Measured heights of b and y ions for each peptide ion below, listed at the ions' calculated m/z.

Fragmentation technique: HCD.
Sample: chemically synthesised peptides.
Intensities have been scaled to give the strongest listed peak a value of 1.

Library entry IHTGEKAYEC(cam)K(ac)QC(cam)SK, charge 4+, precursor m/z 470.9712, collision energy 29
147.113	0.41 = y1,
234.145	0.38 = y2,
251.150	1.00 = b2,
261.621	0.02 = y4++,
346.673	0.07 = y5++,
352.198	0.19 = b3,
369.201	0.03 = b7++,
394.175	0.93 = y3,
409.219	0.02 = b4,
426.689	0.08 = y6++,
450.732	0.07 = b8++,
515.254	0.14 = b9++,
522.234	0.64 = y4,
589.931	0.07 = y14+++,
595.269	0.57 = b10++,
666.357	0.09 = b6,
680.322	0.12 = b11++,
692.340	0.23 = y5,
737.394	0.04 = b7,
744.351	0.03 = b12++,
1029.500	0.09 = b9

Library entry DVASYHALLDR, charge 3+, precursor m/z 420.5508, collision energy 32
175.119	0.36 = y1,
215.103	0.21 = b2,
290.146	0.06 = y2,
362.709	0.89 = y6++,
403.230	0.16 = y3,
444.240	0.17 = y7++,
487.756	0.20 = y8++,
516.314	0.43 = y4,
523.275	0.41 = y9++,
587.351	1.00 = y5,
724.410	0.35 = y6,
887.473	0.05 = y7,
974.505	0.02 = y8

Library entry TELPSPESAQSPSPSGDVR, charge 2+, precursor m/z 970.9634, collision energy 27
175.119	0.03 = y1,
231.098	0.28 = b2,
274.187	0.15 = y2,
344.182	0.14 = b3,
441.234	0.02 = b4,
446.236	0.02 = y4,
528.266	0.04 = b5,
630.321	0.09 = y6,
707.334	0.29 = y14++,
717.353	0.02 = y7,
750.850	0.03 = y15++,
754.362	0.02 = b7,
799.376	1.00 = y16++,
814.405	0.25 = y8,
855.918	0.28 = y17++,
901.437	0.18 = y9,
912.431	0.03 = b9,
1029.496	0.08 = y10,
1040.490	0.04 = b10,
1100.533	0.05 = y11,
1127.521	0.04 = b11,
1187.565	0.07 = y12,
1311.606	0.02 = b13,
1413.661	0.16 = y14,
1500.693	0.04 = y15,
1597.745	0.14 = y16

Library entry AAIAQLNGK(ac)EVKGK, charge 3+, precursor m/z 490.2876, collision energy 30
143.081	0.20 = b2,
147.113	0.03 = y1,
204.134	0.16 = y2,
256.166	0.15 = b3,
327.203	0.03 = b4,
332.229	0.11 = y3,
394.237	0.04 = y7++,
431.298	0.06 = y4,
451.259	0.12 = y8++,
455.261	0.02 = b5,
507.801	0.24 = y9++,
560.340	0.08 = y5,
571.830	0.25 = y10++,
607.349	1.00 = y11++,
663.891	0.38 = y12++,
699.409	0.07 = y13++,
730.446	0.03 = y6,
787.467	0.15 = y7,
901.510	0.26 = y8,
1014.594	0.21 = y9,
1142.653	0.02 = y10,
1213.690	0.02 = y11

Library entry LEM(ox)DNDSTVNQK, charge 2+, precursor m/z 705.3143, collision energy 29
147.113	0.19 = y1,
243.134	0.54 = b2,
275.171	0.21 = y2,
389.214	1.00 = y3,
390.169	0.15 = b3,
488.283	0.29 = y4,
505.196	0.10 = b4,
584.251	0.64 = y10++,
589.330	0.28 = y5,
619.239	0.06 = b5,
648.772	0.12 = y11++,
676.362	0.51 = y6,
734.266	0.11 = b6,
791.389	0.38 = y7,
821.298	0.02 = b7,
905.432	0.34 = y8,
922.346	0.03 = b8,
1020.459	0.65 = y9,
1135.457	0.02 = b10,
1167.495	0.55 = y10,
1263.516	0.02 = b11,
1296.537	0.06 = y11

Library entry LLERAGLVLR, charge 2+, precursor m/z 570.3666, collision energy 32
175.119	1.00 = y1,
227.175	0.24 = b2,
288.203	0.08 = y2,
356.218	0.03 = b3,
377.235	0.02 = b7++,
387.271	0.07 = y3,
392.761	0.60 = y7++,
426.769	0.03 = b8++,
457.283	0.08 = y8++,
500.355	0.04 = y4,
512.319	0.14 = b4,
513.825	0.06 = y9++,
557.377	0.25 = y5,
583.356	0.02 = b5,
628.414	0.38 = y6,
640.378	0.05 = b6,
753.462	0.23 = b7,
852.530	0.46 = b8,
965.614	0.39 = b9

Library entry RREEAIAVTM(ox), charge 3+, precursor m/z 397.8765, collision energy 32
166.053	0.34 = y1,
221.630	0.01 = b3++,
267.101	0.13 = y2,
286.151	0.10 = b4++,
321.670	0.14 = b5++,
378.212	0.35 = b6++,
413.730	1.00 = b7++,
463.264	0.26 = b8++,
513.788	0.03 = b9++,
642.332	0.03 = b5,
755.416	0.04 = b6,
826.453	0.13 = b7

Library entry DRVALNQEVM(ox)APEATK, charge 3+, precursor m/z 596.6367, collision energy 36
147.113	0.09 = y1,
221.624	0.01 = b4++,
248.160	0.13 = y2,
272.135	0.11 = b2,
273.150	0.05 = y5++,
278.166	0.03 = b5++,
319.198	0.23 = y3,
335.188	0.10 = b6++,
371.204	0.12 = b3,
382.186	0.05 = y7++,
399.217	0.10 = b7++,
431.721	0.01 = y8++,
442.241	0.75 = b4,
448.240	0.07 = y4,
463.738	0.10 = b8++,
545.293	1.00 = y5,
555.325	0.85 = b5,
616.330	0.52 = y6,
669.368	0.71 = b6,
763.365	0.60 = y7,
797.426	0.44 = b7,
862.434	0.29 = y8,
926.469	0.70 = b8,
991.477	0.11 = y9,
1025.537	0.07 = b9

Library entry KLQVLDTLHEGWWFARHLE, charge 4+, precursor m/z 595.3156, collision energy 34
148.060	1.00 = y1,
242.186	0.27 = b2,
261.145	0.38 = y2,
313.174	0.06 = y5++,
370.245	0.12 = b3,
386.709	0.12 = y6++,
398.203	0.21 = y3,
469.313	0.29 = b4,
479.748	0.06 = y7++,
489.902	0.23 = y11+++,
524.811	0.12 = b9++,
554.305	0.21 = y4,
561.279	0.15 = y13+++,
589.332	0.23 = b10++,
601.299	0.15 = y9++,
617.843	0.27 = b11++,
625.342	0.71 = y5,
637.316	0.06 = y15+++,
661.020	0.15 = b16+++,
665.820	0.21 = y10++,
670.339	0.15 = y16+++,
706.706	0.25 = b17+++,
710.883	0.08 = b12++,
734.349	0.52 = y11++,
798.472	0.19 = b7,
841.415	0.17 = y13++,
898.929	0.25 = y14++,
911.556	0.15 = b8,
955.471	0.19 = y15++,
958.489	0.23 = y7,
1005.005	0.21 = y16++,
1201.590	0.12 = y9

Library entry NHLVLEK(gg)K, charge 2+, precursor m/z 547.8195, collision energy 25
147.113	0.07 = y1,
252.109	0.97 = b2,
365.193	0.45 = b3,
389.251	0.26 = y2,
464.262	0.21 = b4,
490.798	0.32 = y7++,
518.293	0.12 = y3,
631.377	0.35 = y4,
706.388	0.16 = b6,
730.446	0.61 = y5,
843.530	1.00 = y6